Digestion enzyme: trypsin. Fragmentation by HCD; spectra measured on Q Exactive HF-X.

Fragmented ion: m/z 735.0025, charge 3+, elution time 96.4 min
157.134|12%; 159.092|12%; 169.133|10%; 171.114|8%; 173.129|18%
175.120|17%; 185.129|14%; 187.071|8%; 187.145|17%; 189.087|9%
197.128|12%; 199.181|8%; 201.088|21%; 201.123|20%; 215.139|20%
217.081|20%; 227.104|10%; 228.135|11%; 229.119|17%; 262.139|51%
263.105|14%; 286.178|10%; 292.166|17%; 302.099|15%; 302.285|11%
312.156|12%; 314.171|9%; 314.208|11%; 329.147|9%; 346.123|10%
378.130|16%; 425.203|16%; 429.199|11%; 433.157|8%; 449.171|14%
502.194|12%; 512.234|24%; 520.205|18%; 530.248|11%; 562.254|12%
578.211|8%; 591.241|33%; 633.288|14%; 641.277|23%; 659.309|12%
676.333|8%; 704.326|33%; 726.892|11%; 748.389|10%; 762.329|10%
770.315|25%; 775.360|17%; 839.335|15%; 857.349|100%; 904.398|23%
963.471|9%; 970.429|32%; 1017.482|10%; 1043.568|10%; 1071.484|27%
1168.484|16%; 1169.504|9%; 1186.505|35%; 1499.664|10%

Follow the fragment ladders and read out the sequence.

The neutral mass of the precursor (m/z 735.0025, 3+) is 2201.986 Da.

y ladder, read from the C-terminal end, beginning with water plus a proton (19.018):
y2 262.139: +243.121 = possibly D + K, or R + S
y3 425.203: +163.064 = Y
y4 512.234: +87.031 = S
y5 641.277: +129.043 = E
y6 770.315: +129.038 = E
y7 857.349: +87.034 = S
y8 970.429: +113.080 = L/I
y9 1071.484: +101.055 = T
y10 1186.505: +115.021 = D
y? 1499.664: +313.159 = a gap of unknown composition
Step from the last y ion to MH+: 703.33 = a gap of unknown composition

The b ions, taken from the N-terminus, build up from a proton (1.007):
b? 520.205: +519.198 = a gap of unknown composition
b? 591.241: +71.036 = A
b? 704.326: +113.085 = L/I
b? 775.360: +71.034 = A
b? 904.398: +129.038 = E
b? 1017.482: +113.084 = L/I

Partial sequence: <gap 519.198>ALAELDTLSEESY<gap 243.121>. Leu and Ile weigh the same, so both are written L.

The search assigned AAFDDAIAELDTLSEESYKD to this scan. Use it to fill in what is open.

519.198 = AAFDD (calculated 519.197)
243.121 = KD (calculated 243.122)
Whole peptide: calculated 2201.985 Da, measured 2201.986.

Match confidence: confident, 99%
Interpreted peaks:
* 262.139 = y(2)
* 425.203 = y(3)
* 512.234 = y(4)
* 641.277 = y(5)
* 770.315 = y(6)
* 857.349 = y(7)
* 970.429 = y(8)
* 1071.484 = y(9)
* 1186.505 = y(10)
* 1499.664 = y(13)
* 520.205 = b(5)
* 591.241 = b(6)
* 704.326 = b(7)
* 775.360 = b(8)
* 904.398 = b(9)
* 1017.482 = b(10)
* 839.335 = y(7)-18
* 1168.484 = y(10)-18
* 502.194 = b(5)-18
* 676.333 = a(7)
* 157.134 = internal AI-28
* 173.129 = internal LS-28
* 185.129 = internal AI
* 187.071 = internal DA
* 187.145 = internal TL-28
* 189.087 = internal DT-28
* 197.128 = internal TL-18
* 201.088 = internal AE
* 201.123 = internal LS
* 215.139 = internal TL
* 217.081 = internal DT
* 229.119 = internal LD
* 292.166 = internal YK
* 302.099 = internal DDA
* 314.171 = internal IAE
* 346.123 = internal SEE
* 378.130 = internal FDD
* 429.199 = internal AELD
* 433.157 = internal SEES